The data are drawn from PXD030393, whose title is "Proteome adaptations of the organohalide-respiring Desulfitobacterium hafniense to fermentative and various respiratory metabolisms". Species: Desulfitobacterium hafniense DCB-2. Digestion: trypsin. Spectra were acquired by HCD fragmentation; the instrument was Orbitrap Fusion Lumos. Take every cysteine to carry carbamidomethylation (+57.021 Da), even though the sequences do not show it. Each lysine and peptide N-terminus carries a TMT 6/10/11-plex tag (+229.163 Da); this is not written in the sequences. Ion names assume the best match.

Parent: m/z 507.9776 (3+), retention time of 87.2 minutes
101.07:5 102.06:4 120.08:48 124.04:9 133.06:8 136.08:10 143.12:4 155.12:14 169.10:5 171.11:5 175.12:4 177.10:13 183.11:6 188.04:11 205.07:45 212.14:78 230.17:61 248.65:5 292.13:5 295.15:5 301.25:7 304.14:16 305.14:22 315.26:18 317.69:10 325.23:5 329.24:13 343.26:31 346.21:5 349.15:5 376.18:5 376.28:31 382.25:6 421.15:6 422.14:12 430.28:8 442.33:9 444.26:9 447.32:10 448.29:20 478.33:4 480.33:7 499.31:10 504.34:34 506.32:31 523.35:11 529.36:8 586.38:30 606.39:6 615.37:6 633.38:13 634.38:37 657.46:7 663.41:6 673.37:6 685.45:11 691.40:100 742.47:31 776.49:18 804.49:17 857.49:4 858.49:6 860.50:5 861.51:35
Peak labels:
ion	m/z
immonium E	102.06
immonium F	120.08
intact tag	230.17
a1	301.25
b1	329.24
y1	376.28
b2	442.33
y2	447.32
y3	504.34
b3	529.36
b4	586.38
y4-H2O	615.37
y4	633.38
a5	657.46
b5	685.45
b6	742.47
Proposed sequence: VISGVGFEGAK
Match confidence: firm, 99%
Mods: only the fixed ones; Elemental formula: C64[13C]8H118N14[15N]2O19; Mass error: +9.3 ppm; Share of listed intensity explained: 31%; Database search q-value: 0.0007; Neutral mass: 1520.911 Da; Order taken from the database: none